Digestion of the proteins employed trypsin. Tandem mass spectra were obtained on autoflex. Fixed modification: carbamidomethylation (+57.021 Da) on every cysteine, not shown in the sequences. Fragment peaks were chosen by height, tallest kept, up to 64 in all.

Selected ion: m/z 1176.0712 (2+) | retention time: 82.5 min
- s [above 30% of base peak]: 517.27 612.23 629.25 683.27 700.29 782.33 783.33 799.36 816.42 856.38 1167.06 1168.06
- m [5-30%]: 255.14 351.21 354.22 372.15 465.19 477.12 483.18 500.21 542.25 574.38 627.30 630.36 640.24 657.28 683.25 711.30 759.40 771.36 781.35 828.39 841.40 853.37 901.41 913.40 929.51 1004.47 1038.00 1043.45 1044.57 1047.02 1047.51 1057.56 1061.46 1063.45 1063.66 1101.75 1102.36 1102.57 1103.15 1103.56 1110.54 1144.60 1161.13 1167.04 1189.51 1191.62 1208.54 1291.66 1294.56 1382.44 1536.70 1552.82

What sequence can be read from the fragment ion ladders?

Given a precursor m/z of 1176.0712 and a charge of 2+, the neutral mass equals 2350.128 Da.

y ions in order from the C-terminus, measured from water plus a proton (19.018):
y2 255.14: +236.12 = possibly H + V (order not shown)
y3 354.22: +99.08 = V
y4 517.27: +163.05 = Y
y5 630.36: +113.09 = L/I
y6 759.40: +129.04 = E
y7 816.42: +57.02 = G
y8 929.51: +113.09 = L/I
y9 1057.56: +128.05 = Q
y10 1144.60: +87.04 = S
y11 1291.66: +147.06 = F
Subtracting the last y ion from MH+: 1059.48 = a stretch of undetermined residues

Take a proton (1.007) as the start and read the b series from the N-terminus:
b(n) 372.15: +371.14 = a stretch of undetermined residues
b(n) 500.21: +128.06 = Q
b(n) 629.25: +129.04 = E
b(n) 700.29: +71.04 = A
b(n) 799.36: +99.07 = V
b(n) 856.38: +57.02 = G
b(n) 913.40: +57.02 = G
b(n) 1294.56: +381.16 = a stretch of undetermined residues

Between the cleavages of b 913.40 and y 1291.66, by the precursor mass: 147.08 = F

Result: [371.14]QEAVGGFFSQLGELYV[236.12], incomplete where a mass is shown. Leu and Ile weigh the same, so both are written L.

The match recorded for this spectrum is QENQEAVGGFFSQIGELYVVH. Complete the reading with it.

QEN accounts for the 371.14 gap (calc. 371.144).
VH accounts for the 236.12 gap (calc. 236.127).
Calculated mass 2350.123 Da; observed 2350.128 Da.

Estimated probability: 0.99
Fragment assignments: y2 at 255.14, y3 at 354.22, b3 at 372.15, b4-17 at 483.18, b4 at 500.21, y4 at 517.27, b5-17 at 612.23, b5 at 629.25, y5 at 630.36, b6-17 at 683.27, b6 at 700.29, y6 at 759.40, a7 at 771.36, b7-18 at 781.35, b7-17 at 782.33, b7 at 799.36, y7 at 816.42, b8 at 856.38, b9 at 913.40, y8 at 929.51, b10-17 at 1043.45, y19(2+) at 1047.51, y9 at 1057.56, y10 at 1144.60, parent-18(2+) at 1167.06, b11-18 at 1189.51, y11 at 1291.66, b12 at 1294.56